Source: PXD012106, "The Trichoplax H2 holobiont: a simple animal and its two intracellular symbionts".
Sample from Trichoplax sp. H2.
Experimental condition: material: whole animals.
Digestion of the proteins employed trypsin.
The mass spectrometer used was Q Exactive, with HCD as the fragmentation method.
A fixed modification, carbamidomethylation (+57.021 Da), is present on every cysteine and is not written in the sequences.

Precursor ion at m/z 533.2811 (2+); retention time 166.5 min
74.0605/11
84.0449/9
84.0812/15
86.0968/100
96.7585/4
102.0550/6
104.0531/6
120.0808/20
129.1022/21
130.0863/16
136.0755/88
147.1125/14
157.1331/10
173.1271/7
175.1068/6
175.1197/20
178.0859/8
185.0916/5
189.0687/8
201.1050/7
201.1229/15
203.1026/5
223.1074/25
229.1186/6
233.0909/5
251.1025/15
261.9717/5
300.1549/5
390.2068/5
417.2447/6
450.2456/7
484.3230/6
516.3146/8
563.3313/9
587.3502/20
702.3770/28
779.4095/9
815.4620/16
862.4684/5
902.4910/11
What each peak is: 84.0449 (imm E-H2O) | 86.0968 (imm L/I) | 102.0550 (imm E) | 136.0755 (imm Y) | 173.1271 (SI-CO internal) | 175.1197 (y1) | 201.1229 (SI internal) | 223.1074 (a2) | 229.1186 (ID internal) | 233.0909 (b2-H2O) | 251.1025 (b2) | 300.1549 (IDA internal) | 417.2447 (y3) | 516.3146 (y4) | 587.3502 (y5) | 702.3770 (y6) | 815.4620 (y7) | 902.4910 (y8)
Likeliest peptide: YSIDAVIER (almost certain)
Modified residues: none; Mass error: -2.4 ppm; Bond coverage: 7 of 8; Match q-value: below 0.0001; Protein match: Methyltransferase domain-containing protein (TRIADDRAFT_56139, B3RXA4); Position in protein: 248-256; Neutral mass: 1064.548 Da